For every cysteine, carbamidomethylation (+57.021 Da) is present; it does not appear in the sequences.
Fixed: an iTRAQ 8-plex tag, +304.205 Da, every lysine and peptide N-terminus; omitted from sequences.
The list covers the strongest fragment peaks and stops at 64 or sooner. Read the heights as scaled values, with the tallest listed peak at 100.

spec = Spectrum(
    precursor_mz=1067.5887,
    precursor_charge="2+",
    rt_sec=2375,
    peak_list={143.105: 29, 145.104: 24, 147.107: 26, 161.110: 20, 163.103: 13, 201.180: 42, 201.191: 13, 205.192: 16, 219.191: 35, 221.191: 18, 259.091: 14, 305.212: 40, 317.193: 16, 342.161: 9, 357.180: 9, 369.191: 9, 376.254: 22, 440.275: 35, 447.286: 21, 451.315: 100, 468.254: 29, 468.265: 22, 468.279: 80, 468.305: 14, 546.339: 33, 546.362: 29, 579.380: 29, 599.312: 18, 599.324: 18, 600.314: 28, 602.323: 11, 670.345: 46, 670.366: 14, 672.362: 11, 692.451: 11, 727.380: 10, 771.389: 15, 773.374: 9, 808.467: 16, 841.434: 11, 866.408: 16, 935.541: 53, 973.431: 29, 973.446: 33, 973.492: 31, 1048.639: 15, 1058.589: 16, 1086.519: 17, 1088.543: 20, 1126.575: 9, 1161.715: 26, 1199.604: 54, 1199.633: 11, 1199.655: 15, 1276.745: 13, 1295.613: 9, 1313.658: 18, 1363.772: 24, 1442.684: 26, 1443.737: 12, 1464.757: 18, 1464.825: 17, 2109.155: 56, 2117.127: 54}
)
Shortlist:
#1 YMATSDLLNELQK 99%
Intensity explained: 39%
Bond coverage: 12 of 12
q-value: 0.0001
Order taken from the database: none
Marked peaks:
- 305.212: whole tag
- 440.275: a1
- 451.315: y1
- 468.279: b1
- 579.380: y2
- 599.312: b2
- 670.345: b3
- 692.451: y3
- 771.389: b4
- 935.541: y5
- 973.446: b6
- 1048.639: y6
- 1058.589: precursor-H2O^2
- 1161.715: y7
- 1199.633: b8
- 1276.745: y8
- 1313.658: b9
- 1363.772: y9
- 1464.825: y10

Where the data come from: Material from Arachis hypogaea was analysed. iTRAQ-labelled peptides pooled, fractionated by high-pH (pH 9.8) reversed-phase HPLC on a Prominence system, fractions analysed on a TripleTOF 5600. The peptides come from proteins digested with trypsin. Instrument | TripleTOF 5600.